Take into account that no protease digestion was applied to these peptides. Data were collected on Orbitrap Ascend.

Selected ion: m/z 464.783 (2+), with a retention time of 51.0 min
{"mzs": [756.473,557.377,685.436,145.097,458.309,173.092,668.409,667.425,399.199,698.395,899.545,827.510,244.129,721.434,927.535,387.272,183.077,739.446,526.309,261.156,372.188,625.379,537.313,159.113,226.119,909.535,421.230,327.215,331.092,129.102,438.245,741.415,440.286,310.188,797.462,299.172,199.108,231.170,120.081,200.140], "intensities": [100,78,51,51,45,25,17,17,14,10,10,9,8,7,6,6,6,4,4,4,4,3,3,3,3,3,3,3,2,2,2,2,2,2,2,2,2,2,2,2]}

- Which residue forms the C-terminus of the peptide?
  Leucine or isoleucine, written L/I.

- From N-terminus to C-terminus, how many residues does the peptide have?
  Its length is 9 residues.

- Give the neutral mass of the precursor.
  927.551 Da, calculated as (m/z − 1.00728) × 2.

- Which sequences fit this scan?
  TAAQVARVL
Certainty: confident
Alternatives: none in contention

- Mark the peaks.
  231.170  y2
387.272  y3
458.309  y4
557.377  y5
685.436  y6
756.473  y7
827.510  y8
173.092  b2
244.129  b3
372.188  b4
698.395  b7
797.462  b8
668.409  y6-NH3
739.446  y7-NH3
226.119  b3-H2O
145.097  a2
299.172  internal AQV
327.215  internal VAR

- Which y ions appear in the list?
  y2, y3, y4, y5, y6, y7 and y8.

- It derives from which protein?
  CCR4-NOT transcription complex subunit 1 (CNOT1, A5YKK6), residues 286 to 294.

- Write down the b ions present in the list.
  b2, b3, b4, b7 and b8.